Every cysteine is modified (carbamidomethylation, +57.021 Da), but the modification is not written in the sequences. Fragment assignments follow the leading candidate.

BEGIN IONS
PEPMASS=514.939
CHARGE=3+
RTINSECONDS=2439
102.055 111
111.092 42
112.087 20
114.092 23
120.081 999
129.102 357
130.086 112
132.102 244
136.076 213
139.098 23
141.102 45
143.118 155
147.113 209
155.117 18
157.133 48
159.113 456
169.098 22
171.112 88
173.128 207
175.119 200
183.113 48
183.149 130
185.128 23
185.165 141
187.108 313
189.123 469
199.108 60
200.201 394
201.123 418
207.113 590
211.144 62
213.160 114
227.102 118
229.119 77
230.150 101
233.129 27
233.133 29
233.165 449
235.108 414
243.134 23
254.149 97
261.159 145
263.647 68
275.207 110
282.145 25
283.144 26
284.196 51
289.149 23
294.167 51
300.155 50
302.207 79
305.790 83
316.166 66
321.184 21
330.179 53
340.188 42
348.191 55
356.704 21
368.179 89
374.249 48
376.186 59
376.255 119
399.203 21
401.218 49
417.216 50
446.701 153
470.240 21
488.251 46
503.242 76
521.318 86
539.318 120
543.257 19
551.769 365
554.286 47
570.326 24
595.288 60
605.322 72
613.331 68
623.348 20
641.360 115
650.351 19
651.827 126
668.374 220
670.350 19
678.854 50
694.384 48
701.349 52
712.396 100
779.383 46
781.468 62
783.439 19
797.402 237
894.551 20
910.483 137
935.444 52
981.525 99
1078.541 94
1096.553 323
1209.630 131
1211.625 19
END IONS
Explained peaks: 147.113 y1 +K; 275.207 y2 +K; 376.255 y3 +T; 539.318 y4 +Y; 797.402 y6 +EE; 399.203 y6++; 910.483 y7 +L; 981.525 y8 +A; 1096.553 y9 +S(+27.99); 1209.630 y10 +L; 605.322 y10++; 678.854 y11++ +F; 187.108 b2 +VS; 129.102 y1-H2O; 130.086 y1-NH3; 261.159 y4-H2O++; 650.351 y5-H2O; 779.383 y6-H2O; 1078.541 y9-H2O; 670.350 y11-NH3++; 169.098 b2-H2O; 316.166 b3-H2O; 159.113 a2; 282.145 internal LS(+27.99)A-H2O; 300.155 internal LS(+27.99)A; 330.179 internal SFL-H2O; 348.191 internal SFL; 376.186 internal FLS(+27.99); 102.055 immonium E; 120.081 immonium F; 136.076 immonium Y
Ranking:
1. VSFLS(+27.99)ALEEYTKK, 0.90
Mods: formylation on S5
Molecular formula: C71H111N15O23
Calculated monoisotopic mass: 1541.7977 Da
Cleavages seen: 10 of 12
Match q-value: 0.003
Protein match: Apolipoprotein A-I (APOA1, P02647)
Residues: 251-263
Taxon: Homo sapiens
Order not shown by the fragments: V1-S2

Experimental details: Biological source: Homo sapiens. Conditions of this sample: material: HDL from plasma; clinical group: healthy control (potential kidney donor). The sample was digested using trypsin. What were the spectra measured on? Q Exactive.